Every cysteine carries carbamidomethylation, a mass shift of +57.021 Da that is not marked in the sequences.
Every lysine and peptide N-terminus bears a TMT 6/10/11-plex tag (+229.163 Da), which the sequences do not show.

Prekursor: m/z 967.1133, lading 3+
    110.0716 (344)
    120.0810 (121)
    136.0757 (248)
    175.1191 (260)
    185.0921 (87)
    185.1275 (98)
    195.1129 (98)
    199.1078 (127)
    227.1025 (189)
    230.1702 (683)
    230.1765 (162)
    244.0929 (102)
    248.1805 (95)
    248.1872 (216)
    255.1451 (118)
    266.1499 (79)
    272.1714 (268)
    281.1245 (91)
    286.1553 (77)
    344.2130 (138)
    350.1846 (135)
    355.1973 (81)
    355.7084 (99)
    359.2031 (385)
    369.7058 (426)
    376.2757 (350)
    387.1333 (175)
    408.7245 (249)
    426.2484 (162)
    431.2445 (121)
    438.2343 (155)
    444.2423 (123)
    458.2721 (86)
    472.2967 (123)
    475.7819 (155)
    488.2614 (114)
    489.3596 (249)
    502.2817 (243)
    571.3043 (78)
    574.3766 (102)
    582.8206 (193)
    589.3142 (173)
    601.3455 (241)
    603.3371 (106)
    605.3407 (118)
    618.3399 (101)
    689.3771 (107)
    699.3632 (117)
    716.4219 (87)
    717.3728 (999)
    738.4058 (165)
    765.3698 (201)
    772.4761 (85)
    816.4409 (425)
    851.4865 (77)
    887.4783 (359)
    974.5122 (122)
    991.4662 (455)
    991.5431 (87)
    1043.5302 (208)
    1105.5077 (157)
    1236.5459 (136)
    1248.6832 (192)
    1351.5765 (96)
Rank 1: NSASQVASSLENMDMNPECFVSPR - 0.99
Formula: C116[13C]4H192N33[15N]O43S3
Calculated mass: 2898.3149 Da
Error: +1.1 ppm
Intensity explained: 56%
Bonds covered: 18 of 23
Organism: Homo sapiens
Measured neutral mass: 2898.318 Da
Order taken from the database: S9-M13, P17-E18
Peak identities: 120.0810: immonium F, 175.1191: y1, 185.0921: int(SP), 199.1078: int(PE-CO), 227.1025: int(PE), 230.1702: intact tag, 244.0929: int(EN), 255.1451: y2-NH3, 272.1714: y2, 344.2130: b1, 359.2031: y3, 387.1333: int(PEC), 431.2445: b2, 458.2721: y4, 502.2817: b3, 571.3043: b4-H2O, 589.3142: b4, 605.3407: y5, 689.3771: a5, 699.3632: b5-H2O, 717.3728: b5, 765.3698: y6, 816.4409: b6, 887.4783: b7, 974.5122: b8, 991.4662: y8, 1043.5302: b9-H2O, 1105.5077: y9, 1236.5459: y10, 1351.5765: y11

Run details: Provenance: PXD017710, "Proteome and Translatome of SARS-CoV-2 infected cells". The biological source of the sample is Homo sapiens. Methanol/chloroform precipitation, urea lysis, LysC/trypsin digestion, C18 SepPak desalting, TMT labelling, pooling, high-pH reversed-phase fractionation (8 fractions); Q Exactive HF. Sample details: run type: fraction series; material: cells; fraction: 4. Protease for the digest: trypsin. MS2 spectra: HCD, acquired on Q Exactive HF.